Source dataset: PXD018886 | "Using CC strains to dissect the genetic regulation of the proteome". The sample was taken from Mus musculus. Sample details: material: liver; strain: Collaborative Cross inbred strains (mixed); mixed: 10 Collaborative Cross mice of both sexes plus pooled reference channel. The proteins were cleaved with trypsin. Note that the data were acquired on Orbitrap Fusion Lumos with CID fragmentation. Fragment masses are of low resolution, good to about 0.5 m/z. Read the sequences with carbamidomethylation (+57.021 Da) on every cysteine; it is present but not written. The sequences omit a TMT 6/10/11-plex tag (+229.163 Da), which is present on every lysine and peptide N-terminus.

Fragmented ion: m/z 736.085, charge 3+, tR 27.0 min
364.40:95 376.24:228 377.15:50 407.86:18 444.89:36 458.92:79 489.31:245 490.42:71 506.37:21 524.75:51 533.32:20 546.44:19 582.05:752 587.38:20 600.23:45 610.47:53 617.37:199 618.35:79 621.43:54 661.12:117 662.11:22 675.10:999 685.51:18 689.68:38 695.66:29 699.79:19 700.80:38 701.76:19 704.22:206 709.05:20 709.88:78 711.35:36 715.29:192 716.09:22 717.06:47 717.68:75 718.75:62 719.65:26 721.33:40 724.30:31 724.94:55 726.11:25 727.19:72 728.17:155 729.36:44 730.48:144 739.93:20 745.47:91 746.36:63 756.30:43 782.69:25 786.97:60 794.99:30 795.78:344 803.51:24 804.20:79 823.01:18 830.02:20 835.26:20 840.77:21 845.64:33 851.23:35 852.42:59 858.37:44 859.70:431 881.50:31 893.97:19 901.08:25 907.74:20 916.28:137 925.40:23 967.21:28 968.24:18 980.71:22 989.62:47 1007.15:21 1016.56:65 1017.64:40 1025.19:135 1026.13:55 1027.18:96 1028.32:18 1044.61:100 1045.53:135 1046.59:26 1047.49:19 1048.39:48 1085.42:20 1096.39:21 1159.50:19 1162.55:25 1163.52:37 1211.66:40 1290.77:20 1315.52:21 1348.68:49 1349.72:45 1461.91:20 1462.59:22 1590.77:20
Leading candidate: KAEEMDGEIQQLK
How sure: 0.99
Other possibilities: none
Modified residues: only the fixed ones; Chemical formula: C87[13C]12H167N20[15N]3O30S; Calculated mass: 2205.2284 Da; Explained intensity: 53%; Protein match: Guanylate-binding protein 8 (Gbp8, Q2V6D6); Residues: 481-493; Species: Mus musculus; Measured neutral mass: 2205.233 Da
Ion assignments: 376.24 -> y(1); 377.15 -> y(1) isotope; 489.31 -> y(2); 490.42 -> y(2) isotope; 582.05 -> b(6)++; 587.38 -> b(1); 610.47 -> b(7)++; 617.37 -> y(3); 618.35 -> y(3) isotope; 675.10 -> b(8)++; 730.48 -> parent-H2O+++; 745.47 -> y(4); 795.78 -> b(10)++; 859.70 -> b(11)++; 916.28 -> b(12)++; 1044.61 -> y(7); 1162.55 -> b(6); 1290.77 -> y(9); 1348.68 -> b(8); 1349.72 -> b(8) isotope